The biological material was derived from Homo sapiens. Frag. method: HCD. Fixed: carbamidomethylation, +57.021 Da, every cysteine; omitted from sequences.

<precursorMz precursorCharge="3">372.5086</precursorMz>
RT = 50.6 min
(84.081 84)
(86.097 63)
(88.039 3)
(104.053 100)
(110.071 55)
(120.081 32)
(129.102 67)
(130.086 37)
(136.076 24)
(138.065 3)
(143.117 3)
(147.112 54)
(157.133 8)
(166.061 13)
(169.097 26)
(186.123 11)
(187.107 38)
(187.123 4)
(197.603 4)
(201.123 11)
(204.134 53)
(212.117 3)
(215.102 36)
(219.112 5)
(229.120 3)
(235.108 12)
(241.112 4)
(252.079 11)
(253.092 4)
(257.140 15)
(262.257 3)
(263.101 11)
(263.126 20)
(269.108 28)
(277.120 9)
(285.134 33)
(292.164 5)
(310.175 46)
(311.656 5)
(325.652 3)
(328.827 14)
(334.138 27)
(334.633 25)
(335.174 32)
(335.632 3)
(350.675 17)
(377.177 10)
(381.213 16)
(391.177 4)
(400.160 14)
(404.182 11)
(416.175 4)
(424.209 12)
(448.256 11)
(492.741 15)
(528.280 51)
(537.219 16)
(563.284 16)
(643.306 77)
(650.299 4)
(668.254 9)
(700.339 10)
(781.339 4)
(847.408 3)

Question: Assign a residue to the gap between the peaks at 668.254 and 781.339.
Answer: Observed difference: 113.085. Matching residue: leucine or isoleucine (L/I). Residue mass: 113.084.

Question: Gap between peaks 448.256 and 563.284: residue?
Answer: gap=115.028; residue=aspartate (D); residue mass=115.027

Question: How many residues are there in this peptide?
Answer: Residue count: 9.

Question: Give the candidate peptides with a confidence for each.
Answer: MHFHDIMGK, 0.99

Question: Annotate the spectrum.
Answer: imm. K-NH3 (84.081); imm. L/I (86.097); imm. D (88.039); imm. M (104.053); imm. H (110.071); imm. F (120.081); y1-H2O (129.102); y1-NH3 (130.086); y1 (147.112); y2-H2O (186.123); y2-NH3 (187.107); int DI-CO (201.123); y2 (204.134); int DI (229.120); a2 (241.112); int HD (253.092); int HF-CO (257.140); b2 (269.108); b4²⁺ (277.120); int HF (285.134); y8³⁺ (328.827); b5²⁺ (334.633); y3 (335.174); y6²⁺ (350.675); b6²⁺ (391.177); int FHD (400.160); b3 (416.175); y7²⁺ (424.209); y4 (448.256); y8²⁺ (492.741); int HFHD (537.219); y5 (563.284); b5 (668.254); y6 (700.339); b6 (781.339); y7 (847.408)